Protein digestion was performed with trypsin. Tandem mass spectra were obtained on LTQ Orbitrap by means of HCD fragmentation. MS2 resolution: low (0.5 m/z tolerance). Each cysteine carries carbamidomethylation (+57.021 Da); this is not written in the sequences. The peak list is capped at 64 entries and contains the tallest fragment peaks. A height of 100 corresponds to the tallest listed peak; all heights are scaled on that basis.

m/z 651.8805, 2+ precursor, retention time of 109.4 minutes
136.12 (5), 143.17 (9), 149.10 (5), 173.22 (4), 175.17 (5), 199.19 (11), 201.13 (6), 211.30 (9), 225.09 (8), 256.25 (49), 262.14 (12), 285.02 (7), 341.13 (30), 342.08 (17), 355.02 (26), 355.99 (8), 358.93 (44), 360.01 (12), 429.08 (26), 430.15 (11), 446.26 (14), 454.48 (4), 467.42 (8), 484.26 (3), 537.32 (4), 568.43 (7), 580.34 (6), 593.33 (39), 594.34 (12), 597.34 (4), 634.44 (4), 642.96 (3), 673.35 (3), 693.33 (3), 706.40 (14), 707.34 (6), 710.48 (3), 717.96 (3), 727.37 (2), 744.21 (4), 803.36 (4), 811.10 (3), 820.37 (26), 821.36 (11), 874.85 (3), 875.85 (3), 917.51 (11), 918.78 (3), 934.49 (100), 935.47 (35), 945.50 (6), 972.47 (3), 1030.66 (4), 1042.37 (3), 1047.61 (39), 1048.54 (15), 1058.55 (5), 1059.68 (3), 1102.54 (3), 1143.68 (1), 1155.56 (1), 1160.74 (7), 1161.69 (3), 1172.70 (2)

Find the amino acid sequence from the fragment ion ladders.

The precursor appears at m/z 651.8805 with charge 2+; its neutral mass is 1301.746 Da.

The y ions, taken from the C-terminus, build up from water plus a proton (19.018):
y1 175.17: +156.15 = R
y2 262.14: +86.97 = S
y4 446.26: +184.12 = perhaps A + L/I, or P + S (order unknown)
y5 593.33: +147.07 = F
y6 706.40: +113.07 = L/I
y7 820.37: +113.97 = N
y8 934.49: +114.12 = N
y9 1047.61: +113.12 = L/I
y10 1160.74: +113.13 = L/I
Mass difference, last y ion to MH+: 142.01 = possibly A + A

Reading the b ions from the N-terminus, with a proton (1.007) as the start:
b2 143.17: +142.16 = possibly A + A
b3 256.25: +113.08 = L/I
b(n) 597.34: +341.09 = an unread stretch
b(n) 710.48: +113.14 = L/I

That gives [gap 142.16]LLNNLF[gap 184.12]SR; these steps do not settle the rest. Leu and Ile weigh the same, so both are written L.

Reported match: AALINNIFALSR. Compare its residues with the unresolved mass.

Gap 142.16 -> AA (142.074)
Gap 184.12 -> AL (184.121)
Calculated mass 1301.746 Da; observed 1301.746 Da.

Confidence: 99%
Identified fragments:
* 175.17 = y1
* 262.14 = y2
* 446.26 = y4
* 593.33 = y5
* 706.40 = y6
* 820.37 = y7
* 934.49 = y8
* 1047.61 = y9
* 1160.74 = y10
* 143.17 = b2
* 256.25 = b3
* 597.34 = b6
* 710.48 = b7
* 803.36 = y7-NH3
* 917.51 = y8-NH3
* 1143.68 = y10-NH3
* 580.34 = b6-NH3
* 693.33 = b7-NH3
* 341.13 = a4
* 642.96 = prec-H2O++
* 594.34 = y5 M+1
* 707.34 = y6 M+1
* 821.36 = y7 M+1
* 935.47 = y8 M+1
* 1048.54 = y9 M+1
* 1161.69 = y10 M+1